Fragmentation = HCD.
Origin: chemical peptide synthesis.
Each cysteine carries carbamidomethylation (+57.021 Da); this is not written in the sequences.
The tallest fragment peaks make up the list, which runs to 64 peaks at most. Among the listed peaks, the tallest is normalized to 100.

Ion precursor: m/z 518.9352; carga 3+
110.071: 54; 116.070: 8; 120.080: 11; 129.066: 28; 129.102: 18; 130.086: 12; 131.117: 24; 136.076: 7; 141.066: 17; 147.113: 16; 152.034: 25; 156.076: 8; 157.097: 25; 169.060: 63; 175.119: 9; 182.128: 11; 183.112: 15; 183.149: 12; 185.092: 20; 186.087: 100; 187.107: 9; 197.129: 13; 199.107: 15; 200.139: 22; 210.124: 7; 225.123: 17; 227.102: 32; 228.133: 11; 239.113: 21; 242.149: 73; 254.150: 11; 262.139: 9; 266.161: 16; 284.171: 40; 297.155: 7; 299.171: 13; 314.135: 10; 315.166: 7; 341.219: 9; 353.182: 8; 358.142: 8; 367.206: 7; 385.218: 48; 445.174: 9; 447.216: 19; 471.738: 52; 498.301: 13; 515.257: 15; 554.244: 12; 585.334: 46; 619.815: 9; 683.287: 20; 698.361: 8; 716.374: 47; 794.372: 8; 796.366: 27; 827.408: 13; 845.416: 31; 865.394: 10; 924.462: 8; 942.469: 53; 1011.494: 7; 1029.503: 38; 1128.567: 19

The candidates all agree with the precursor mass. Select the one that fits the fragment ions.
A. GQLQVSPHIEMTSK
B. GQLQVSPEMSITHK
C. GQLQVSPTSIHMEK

Answer: B, GQLQVSPEMSITHK.

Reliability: secure
Interpreted peaks:
  110.07 Imm-H
  129.10 y1-H2O
  130.09 y1-NH3
  147.11 y1
  157.10 internal SP-CO
  169.06 b2-NH3
  185.09 internal SP
  186.09 b2
  187.11 internal VS
  199.11 internal PE-CO
  200.14 internal QV-CO
  227.10 internal PE
  228.13 internal QV
  239.11 internal TH
  242.15 internal QL
  266.16 y2-H2O
  284.17 y2
  297.16 internal QVS-H2O
  299.17 b3
  314.14 internal SPE
  315.17 internal QVS
  341.22 internal LQV
  358.14 internal PEM
  367.21 y3-H2O
  385.22 y3
  445.17 internal SPEM
  471.74 y8++
  498.30 y4
  515.26 y9++
  585.33 y5
  619.82 y11-H2O++
  698.36 y6-H2O
  716.37 y6
  827.41 y7-H2O
  845.42 y7
  924.46 y8-H2O
  942.47 y8
  1011.49 y9-H2O
  1029.50 y9
  1128.57 y10